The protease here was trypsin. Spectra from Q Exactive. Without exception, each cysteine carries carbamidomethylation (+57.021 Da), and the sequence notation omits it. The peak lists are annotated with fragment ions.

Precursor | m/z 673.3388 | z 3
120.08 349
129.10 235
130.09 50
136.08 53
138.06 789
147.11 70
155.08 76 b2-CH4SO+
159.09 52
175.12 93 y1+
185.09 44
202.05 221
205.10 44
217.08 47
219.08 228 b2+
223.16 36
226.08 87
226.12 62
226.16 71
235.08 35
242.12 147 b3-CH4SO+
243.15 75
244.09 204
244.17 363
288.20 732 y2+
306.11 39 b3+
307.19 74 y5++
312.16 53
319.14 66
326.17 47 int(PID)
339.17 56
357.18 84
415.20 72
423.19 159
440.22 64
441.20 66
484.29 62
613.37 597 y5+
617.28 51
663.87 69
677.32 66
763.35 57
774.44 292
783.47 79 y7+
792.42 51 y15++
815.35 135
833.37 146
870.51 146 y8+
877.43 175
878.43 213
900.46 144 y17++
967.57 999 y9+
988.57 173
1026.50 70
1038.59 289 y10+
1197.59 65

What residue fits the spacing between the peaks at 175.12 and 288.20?
The difference is 113.08, which corresponds to leucine or isoleucine (L/I), residue mass 113.08.

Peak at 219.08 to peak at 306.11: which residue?
The residue matching the gap of 87.03 is serine (S), residue mass 87.03.

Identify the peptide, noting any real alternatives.
AM[+15.9949]SESSENKAPSGLPIDLR
Reliability: 0.99

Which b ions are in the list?
b2 and b3.